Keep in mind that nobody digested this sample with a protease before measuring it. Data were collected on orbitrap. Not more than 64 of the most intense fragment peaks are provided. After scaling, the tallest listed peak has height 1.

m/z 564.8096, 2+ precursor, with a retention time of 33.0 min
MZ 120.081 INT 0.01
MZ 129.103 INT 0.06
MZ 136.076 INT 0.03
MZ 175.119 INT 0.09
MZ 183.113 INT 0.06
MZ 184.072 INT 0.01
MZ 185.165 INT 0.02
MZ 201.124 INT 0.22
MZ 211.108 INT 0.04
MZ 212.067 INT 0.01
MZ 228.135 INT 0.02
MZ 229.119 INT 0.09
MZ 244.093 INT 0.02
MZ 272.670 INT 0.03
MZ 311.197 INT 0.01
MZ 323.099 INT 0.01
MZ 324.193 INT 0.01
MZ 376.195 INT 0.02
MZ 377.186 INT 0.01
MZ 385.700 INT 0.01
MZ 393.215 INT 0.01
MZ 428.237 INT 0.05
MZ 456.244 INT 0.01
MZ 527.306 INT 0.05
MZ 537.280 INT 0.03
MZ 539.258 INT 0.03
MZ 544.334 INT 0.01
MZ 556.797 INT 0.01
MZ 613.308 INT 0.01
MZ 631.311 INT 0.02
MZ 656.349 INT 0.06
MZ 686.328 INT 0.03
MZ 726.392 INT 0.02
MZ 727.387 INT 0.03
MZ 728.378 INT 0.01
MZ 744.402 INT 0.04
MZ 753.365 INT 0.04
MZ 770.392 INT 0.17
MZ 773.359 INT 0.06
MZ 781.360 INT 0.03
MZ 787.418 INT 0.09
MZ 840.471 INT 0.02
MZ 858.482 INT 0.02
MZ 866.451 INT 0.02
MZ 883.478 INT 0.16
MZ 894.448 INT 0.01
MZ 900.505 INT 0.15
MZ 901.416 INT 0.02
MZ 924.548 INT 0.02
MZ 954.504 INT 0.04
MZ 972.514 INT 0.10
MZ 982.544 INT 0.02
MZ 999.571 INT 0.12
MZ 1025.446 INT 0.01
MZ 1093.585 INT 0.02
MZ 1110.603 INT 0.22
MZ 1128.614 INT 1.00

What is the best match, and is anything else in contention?
EVLNEVNRR, probability 0.99

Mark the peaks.
175.119	y1
201.124	a2
211.108	b2-H2O
228.135	internal-LN
229.119	b2
244.093	internal-NE
272.670	y4²⁺
324.193	b3-H2O
385.700	y6-NH3²⁺
428.237	y3-NH3
456.244	b4
527.306	y4-NH3
544.334	y4
656.349	y5-NH3
770.392	y6-NH3
787.418	y6
883.478	y7-NH3
900.505	y7
954.504	b8
982.544	y8-NH3
999.571	y8
1128.614	parent
Likely interfering peptide: NNQSFYSNR, 2+, precursor 565.25. Ions: y3 376.195, y4 539.258, y5 686.328, y6 773.359, y7 901.416